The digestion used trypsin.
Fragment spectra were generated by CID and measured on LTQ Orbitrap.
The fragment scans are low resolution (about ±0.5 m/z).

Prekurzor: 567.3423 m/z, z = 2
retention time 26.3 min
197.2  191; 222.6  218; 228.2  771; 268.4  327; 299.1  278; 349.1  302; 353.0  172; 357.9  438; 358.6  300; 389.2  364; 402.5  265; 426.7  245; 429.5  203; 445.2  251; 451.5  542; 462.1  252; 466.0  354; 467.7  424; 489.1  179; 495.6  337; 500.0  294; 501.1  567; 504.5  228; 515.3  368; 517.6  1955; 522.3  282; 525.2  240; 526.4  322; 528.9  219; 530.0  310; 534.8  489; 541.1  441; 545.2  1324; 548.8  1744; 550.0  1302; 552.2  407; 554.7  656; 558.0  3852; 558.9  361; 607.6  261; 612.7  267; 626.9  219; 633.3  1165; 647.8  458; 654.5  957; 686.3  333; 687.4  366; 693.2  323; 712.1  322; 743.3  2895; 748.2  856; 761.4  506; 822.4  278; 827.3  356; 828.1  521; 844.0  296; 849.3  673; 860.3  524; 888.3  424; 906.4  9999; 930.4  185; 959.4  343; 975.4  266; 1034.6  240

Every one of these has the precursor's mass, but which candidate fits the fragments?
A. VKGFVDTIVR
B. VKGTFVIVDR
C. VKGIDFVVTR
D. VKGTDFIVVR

D = VKGTDFIVVR. How many b and y ions does each candidate match? 7 for A, 9 for B, 7 for C and 11 for D.

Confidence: firm, 99%
Peaks accounted for:
228.2 b2
501.1 b5
517.6 y9^2
558.0 precursor-H2O^2
633.3 y5
743.3 b7-H2O
748.2 y6
761.4 b7
849.3 y7
860.3 b8
906.4 y8
959.4 b9
1034.6 y9